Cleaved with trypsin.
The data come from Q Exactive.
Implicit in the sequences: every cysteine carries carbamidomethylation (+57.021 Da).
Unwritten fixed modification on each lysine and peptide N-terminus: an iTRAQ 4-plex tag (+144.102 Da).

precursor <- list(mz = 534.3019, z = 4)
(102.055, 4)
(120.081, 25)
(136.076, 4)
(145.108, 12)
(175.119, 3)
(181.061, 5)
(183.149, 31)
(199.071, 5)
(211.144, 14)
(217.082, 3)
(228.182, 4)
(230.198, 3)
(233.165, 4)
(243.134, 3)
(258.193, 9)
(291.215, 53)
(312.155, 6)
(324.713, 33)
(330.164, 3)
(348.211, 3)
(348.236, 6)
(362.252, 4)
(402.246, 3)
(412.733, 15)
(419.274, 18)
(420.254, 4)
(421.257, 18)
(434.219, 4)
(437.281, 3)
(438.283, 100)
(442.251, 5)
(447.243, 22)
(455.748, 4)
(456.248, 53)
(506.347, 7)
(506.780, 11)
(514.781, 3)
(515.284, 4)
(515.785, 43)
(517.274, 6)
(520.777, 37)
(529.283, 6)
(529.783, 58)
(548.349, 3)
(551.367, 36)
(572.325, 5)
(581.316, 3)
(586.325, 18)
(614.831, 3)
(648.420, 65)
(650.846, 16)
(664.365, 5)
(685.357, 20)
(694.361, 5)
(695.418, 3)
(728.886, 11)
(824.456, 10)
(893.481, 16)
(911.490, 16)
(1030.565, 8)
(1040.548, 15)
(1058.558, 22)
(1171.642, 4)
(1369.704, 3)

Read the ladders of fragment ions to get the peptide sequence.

The uncharged mass of the precursor at m/z 534.3019 (4+) is 2133.178 Da.

With water plus a proton (19.018) as the starting point, the y ladder from the C-terminus reads:
y1 291.215: +272.197 = K(+144.10)
y2 438.283: +147.068 = F
y3 551.367: +113.084 = L/I
y4 648.420: +97.053 = P
Between the last y ion and the whole peptide (MH+): 1485.77 = a gap, left open

b series, read from the N-terminus, starting from a proton (1.007):
b2 548.349: +547.342 = tentatively K(+144.10) + M, after taking off the terminal +144.10, order unknown
b3 695.418: +147.069 = F
b4 824.456: +129.038 = E
b5 911.490: +87.034 = S
b6 1058.558: +147.068 = F
b7 1171.642: +113.084 = L/I

From b 1171.642, y 648.420 and the neutral mass: 315.13 = tentatively E + W, order unknown

What the steps support is {547.342}FESFL{315.13}PLFK; they leave the rest open. L stands for leucine or isoleucine, which have the same mass.

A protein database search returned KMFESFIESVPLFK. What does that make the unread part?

547.342 Da is [+144.1021]-K[+144.1021]M, whose residues add up to 547.340.
315.13 Da is ESV, whose residues add up to 315.143.
Calculated mass 2133.191 Da; observed 2133.178 Da.

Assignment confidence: 0.99
Annotation: 102.055 -> imm. E | 120.081 -> imm. F | 145.108 -> whole tag | 183.149 -> int. PL-CO | 199.071 -> int. ES-H2O | 211.144 -> int. PL | 217.082 -> int. ES | 243.134 -> int. IE | 291.215 -> y1+ | 312.155 -> int. IES-H2O | 324.713 -> y4++ | 330.164 -> int. IES | 348.211 -> b3++ | 412.733 -> b4++ | 421.257 -> y2-NH3+ | 438.283 -> y2+ | 447.243 -> b5-H2O++ | 456.248 -> b5++ | 520.777 -> b6-H2O++ | 529.783 -> b6++ | 548.349 -> b2+ | 551.367 -> y3+ | 586.325 -> b7++ | 648.420 -> y4+ | 650.846 -> b8++ | 685.357 -> b9-H2O++ | 694.361 -> b9++ | 695.418 -> b3+ | 824.456 -> b4+ | 893.481 -> b5-H2O+ | 911.490 -> b5+ | 1030.565 -> a6+ | 1040.548 -> b6-H2O+ | 1058.558 -> b6+ | 1171.642 -> b7+ | 1369.704 -> b9-H2O+